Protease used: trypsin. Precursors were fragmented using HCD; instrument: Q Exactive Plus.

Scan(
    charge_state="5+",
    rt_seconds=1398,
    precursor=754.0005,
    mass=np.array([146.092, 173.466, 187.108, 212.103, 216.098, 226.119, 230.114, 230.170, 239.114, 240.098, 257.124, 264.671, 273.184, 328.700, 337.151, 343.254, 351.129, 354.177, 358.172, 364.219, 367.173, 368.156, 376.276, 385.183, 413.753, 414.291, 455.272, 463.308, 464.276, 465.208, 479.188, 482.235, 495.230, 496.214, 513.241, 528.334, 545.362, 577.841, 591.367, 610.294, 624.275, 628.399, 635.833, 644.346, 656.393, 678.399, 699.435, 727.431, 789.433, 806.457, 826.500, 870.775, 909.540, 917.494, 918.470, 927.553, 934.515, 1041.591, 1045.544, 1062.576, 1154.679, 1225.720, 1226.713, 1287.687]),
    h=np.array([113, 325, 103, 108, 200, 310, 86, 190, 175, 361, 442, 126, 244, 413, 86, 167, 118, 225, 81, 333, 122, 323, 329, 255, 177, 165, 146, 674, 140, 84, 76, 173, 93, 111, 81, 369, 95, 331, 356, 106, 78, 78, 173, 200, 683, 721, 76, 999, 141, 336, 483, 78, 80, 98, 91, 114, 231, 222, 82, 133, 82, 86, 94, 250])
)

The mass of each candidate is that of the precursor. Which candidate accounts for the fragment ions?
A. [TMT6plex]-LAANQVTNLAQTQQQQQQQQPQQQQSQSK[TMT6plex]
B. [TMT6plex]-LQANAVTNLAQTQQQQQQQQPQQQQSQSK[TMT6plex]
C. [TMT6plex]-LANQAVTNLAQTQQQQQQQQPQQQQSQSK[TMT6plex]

C - [TMT6plex]-LANQAVTNLAQTQQQQQQQQPQQQQSQSK[TMT6plex]. Count the b and y ions that match: 17 for A, 17 for B and 19 for C.

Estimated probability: 99%
Explained peaks: 376.276 y1 | 463.308 y2 | 591.367 y3 | 678.399 y4 | 806.457 y5 | 934.515 y6 | 1062.576 y7 | 1287.687 y9 | 644.346 y9++ | 343.254 b1 | 414.291 b2 | 528.334 b3 | 656.393 b4 | 727.431 b5 | 826.500 b6 | 927.553 b7 | 1041.591 b8 | 1154.679 b9 | 1225.720 b10 | 789.433 y5-NH3 | 917.494 y6-NH3 | 1045.544 y7-NH3 | 635.833 y9-NH3++ | 909.540 b7-H2O | 628.399 a4 | 699.435 a5 | 212.103 int. QT-H2O | 216.098 int. TN | 226.119 int. QP | 230.114 int. QT | 257.124 int. QQ | 354.177 int. QQP | 358.172 int. QTQ | 385.183 int. QQQ | 482.235 int. QQQP | 513.241 int. QQQQ | 610.294 int. PQQQQ | 230.170 cleaved tag | 1226.713 b10 M+1